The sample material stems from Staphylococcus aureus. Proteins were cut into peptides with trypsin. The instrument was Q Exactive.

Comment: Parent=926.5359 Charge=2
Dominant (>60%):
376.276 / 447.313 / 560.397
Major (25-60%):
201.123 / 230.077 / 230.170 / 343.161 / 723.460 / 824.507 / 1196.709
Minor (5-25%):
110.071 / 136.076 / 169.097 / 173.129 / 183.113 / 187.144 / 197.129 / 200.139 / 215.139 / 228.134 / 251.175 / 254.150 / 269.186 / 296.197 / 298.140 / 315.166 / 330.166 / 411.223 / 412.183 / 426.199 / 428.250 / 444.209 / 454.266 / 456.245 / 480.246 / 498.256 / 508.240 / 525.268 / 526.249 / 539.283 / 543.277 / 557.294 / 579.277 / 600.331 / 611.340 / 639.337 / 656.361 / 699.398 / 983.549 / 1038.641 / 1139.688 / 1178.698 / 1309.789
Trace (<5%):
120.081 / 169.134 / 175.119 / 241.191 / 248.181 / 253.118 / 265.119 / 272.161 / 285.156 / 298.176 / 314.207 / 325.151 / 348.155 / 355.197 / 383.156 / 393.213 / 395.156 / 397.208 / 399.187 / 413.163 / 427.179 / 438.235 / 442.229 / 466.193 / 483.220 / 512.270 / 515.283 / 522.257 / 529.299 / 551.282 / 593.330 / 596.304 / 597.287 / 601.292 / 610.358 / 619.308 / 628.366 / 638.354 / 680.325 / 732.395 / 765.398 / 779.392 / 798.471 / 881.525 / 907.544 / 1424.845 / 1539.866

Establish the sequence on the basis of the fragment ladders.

Charge 2+ and m/z 926.5359 put the neutral mass of the precursor at 1851.057 Da.

y series, C-terminal residue first, counted from water plus a proton (19.018):
y1 376.276: +357.258 = K(+229.16)
y2 447.313: +71.037 = A
y3 560.397: +113.084 = L/I
y4 723.460: +163.063 = Y
y5 824.507: +101.047 = T
y7 1038.641: +214.134 = tentatively L/I + T, order unknown
y8 1139.688: +101.047 = T
y9 1196.709: +57.021 = G
y10 1309.789: +113.080 = L/I
End of the y ladder to MH+: 542.28 = an unread stretch

b ions in order from the N-terminus, measured from a proton (1.007):
b2 201.123: +200.116 = tentatively L/I + S, or T + V, order unknown
b3 314.207: +113.084 = L/I
b5 543.277: +229.070 = tentatively D + N, order unknown
b6 656.361: +113.084 = L/I

From these steps alone: (200.116 Da)L(229.070 Da)LGT(214.134 Da)TYLAK[TMT6plex]. I and L are not distinguished.

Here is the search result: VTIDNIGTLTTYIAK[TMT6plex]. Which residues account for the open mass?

200.116 = VT (calculated 200.116)
229.070 = DN (calculated 229.070)
214.134 = LT (calculated 214.132)
Total: 1851.056 Da calculated, 1851.057 Da from the precursor.

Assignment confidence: confident, 99%
Ions assigned: 376.276 y1, 447.313 y2, 560.397 y3, 723.460 y4, 824.507 y5, 1038.641 y7, 1139.688 y8, 1196.709 y9, 1309.789 y10, 201.123 b2, 314.207 b3, 543.277 b5, 656.361 b6, 907.544 y6-H2O, 1178.698 y9-H2O, 183.113 b2-H2O, 296.197 b3-H2O, 411.223 b4-H2O, 525.268 b5-H2O, 526.249 b5-NH3, 638.354 b6-H2O, 639.337 b6-NH3, 173.129 a2, 515.283 a5, 628.366 a6, 187.144 TI-CO internal, 197.129 TI-H2O internal, 200.139 NI-CO internal, 215.139 TI internal, 228.134 NI internal, 230.077 DN internal, 254.150 IGT-H2O internal, 265.119 TY internal, 272.161 IGT internal, 285.156 NIG internal, 330.166 TID internal, 343.161 IDN internal, 444.209 TIDN internal, 456.245 IDNI internal, 136.076 Imm-Y, 230.170 intact tag